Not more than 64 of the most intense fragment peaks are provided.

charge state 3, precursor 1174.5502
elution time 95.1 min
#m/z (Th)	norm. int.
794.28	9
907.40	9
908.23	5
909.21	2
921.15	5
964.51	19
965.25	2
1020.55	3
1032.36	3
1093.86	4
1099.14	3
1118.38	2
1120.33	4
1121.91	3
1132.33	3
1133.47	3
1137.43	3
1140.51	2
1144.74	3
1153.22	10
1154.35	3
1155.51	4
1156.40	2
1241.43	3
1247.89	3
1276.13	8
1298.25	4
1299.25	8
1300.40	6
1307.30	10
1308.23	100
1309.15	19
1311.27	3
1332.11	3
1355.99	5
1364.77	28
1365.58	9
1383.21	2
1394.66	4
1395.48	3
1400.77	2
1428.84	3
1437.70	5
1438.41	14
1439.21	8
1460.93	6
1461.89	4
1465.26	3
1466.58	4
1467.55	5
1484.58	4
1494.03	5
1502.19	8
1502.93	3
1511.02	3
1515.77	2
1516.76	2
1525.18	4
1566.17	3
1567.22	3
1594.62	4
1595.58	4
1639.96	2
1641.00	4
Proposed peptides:
1) IEFEQFLPMM[Oxidation]QAISNNKDQGGYEDFVEGLR, low, 45%
2) IEFEQFLPM[Oxidation]MQAISNNKDQGGYEDFVEGLR, low, 45%
Localization is not certain.
Measured neutral mass: 3520.629 Da
Annotated peaks for the leading candidate:
794.28 b6+
907.40 b7+
908.23 b7+ isotope
964.51 y8+ or y17++
1241.43 y11+
1299.25 y23-H2O++
1308.23 y23++
1364.77 y24++
1438.41 y25++
1484.58 y13+
1502.19 y26++

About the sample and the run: Digested with trypsin. Dissociation method: CID. MS2 resolution: low (0.5 m/z tolerance).